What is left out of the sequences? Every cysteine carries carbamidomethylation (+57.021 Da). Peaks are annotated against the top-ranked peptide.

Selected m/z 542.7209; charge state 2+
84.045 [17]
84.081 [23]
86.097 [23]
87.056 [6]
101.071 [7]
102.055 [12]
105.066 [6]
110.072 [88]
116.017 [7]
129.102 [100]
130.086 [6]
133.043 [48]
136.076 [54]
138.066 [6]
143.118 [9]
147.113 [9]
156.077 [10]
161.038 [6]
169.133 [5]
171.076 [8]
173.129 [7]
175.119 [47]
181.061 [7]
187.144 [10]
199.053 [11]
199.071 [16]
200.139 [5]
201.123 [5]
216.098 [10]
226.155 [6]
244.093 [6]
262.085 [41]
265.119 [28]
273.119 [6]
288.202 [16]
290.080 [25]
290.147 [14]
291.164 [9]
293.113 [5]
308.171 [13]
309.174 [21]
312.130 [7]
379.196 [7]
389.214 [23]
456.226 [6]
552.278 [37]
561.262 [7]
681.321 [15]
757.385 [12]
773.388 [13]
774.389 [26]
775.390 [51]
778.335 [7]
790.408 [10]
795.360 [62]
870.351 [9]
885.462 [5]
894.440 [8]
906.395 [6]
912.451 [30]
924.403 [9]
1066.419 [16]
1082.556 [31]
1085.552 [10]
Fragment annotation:
mz,ion
175.119,y1
290.147,y2
389.214,y3
552.278,y4
681.321,y5
795.360,y6
924.403,y7
290.080,b2
273.119,y2-NH3
778.335,y6-NH3
906.395,y7-H2O
133.043,a1
262.085,a2
84.045,immonium E-H2O
87.056,immonium N
102.055,immonium E
136.076,immonium Y
Candidates:
1) CENEYVDR (high)
Modifications: only the fixed ones
Calculated mass: 1083.4291 Da
Error: -1.7 ppm
Share of listed intensity explained: 37%
Bonds covered: 7 of 7
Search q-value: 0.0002
Protein's organism: Nematostella vectensis
Precursor neutral mass: 1083.427 Da

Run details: The sample was prepared from Nematostella vectensis. Protease used: trypsin. Which instrument? Q Exactive. Fragment m/z values are singly charged equivalents where a charge could be assigned, and as recorded otherwise.